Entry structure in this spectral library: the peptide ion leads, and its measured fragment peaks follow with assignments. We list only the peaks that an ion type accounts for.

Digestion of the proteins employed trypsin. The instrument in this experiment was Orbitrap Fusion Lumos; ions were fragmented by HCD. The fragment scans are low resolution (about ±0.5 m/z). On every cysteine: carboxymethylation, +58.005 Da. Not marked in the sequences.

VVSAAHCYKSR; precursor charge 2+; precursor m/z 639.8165
(540.93) 1000 y9++
(1080.48) 523 y9+
(631.29) 493 precursor-H2O++
(590.64) 486 y10++
(851.45) 370 y6+
(461.76) 358 y7++
(171.20) 304 a2+
(1081.56) 302 y9+ 13C
(339.14) 164 b4-H2O+
(199.01) 137 b2+
(922.45) 118 y7+
(175.03) 109 y1+
(329.23) 105 a4+
(993.40) 76 y8+
(714.30) 65 y5+
(357.29) 57 b4+
Est. probability: 99%

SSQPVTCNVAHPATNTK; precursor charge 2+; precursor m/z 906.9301
(756.09) 1000 y14++
(175.08) 418 b2+
(1510.72) 347 y14+
(631.34) 335 y6+
(1314.59) 294 y12+
(1315.60) 208 y12+ 13C
(1511.67) 153 y14+ 13C
(658.16) 150 y12++
(632.19) 149 y6+ 13C
(839.52) 134 y8+
(463.40) 132 y4+
(898.69) 114 precursor-NH3++
(747.06) 111 y14-H2O++
(248.09) 101 y2+
(751.42) 99 y7-NH3+
(1182.46) 96 b11+
(1213.54) 92 y11+
(768.34) 87 y7+
(372.20) 87 a4+
(344.27) 82 y3-H2O+
(471.28) 78 a5+
(613.41) 77 y6-H2O+
(157.09) 72 b2-H2O+
(1183.49) 59 b11+ 13C
(303.08) 57 b3+
(938.59) 51 y9+
(1164.59) 51 b11-H2O+
Est. probability: 99%

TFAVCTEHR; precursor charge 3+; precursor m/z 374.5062
(221.16) 1000 a2+
(703.28) 879 y5+
(175.12) 365 y1+
(312.18) 350 y2+
(704.22) 341 y5+ 13C
(542.24) 305 y4+
(802.38) 132 y6+
(401.79) 130 y6++
(543.30) 128 y4+ 13C
(352.20) 117 y5++
(441.28) 102 y3+
(343.23) 101 y5-H2O++
(249.14) 90 b2+
(156.69) 89 y2++
(320.17) 82 b3+
(803.30) 75 y6+ 13C
(873.46) 44 y7+
(442.26) 40 y3+ 13C
(231.11) 37 b2-H2O+
Est. probability: 99%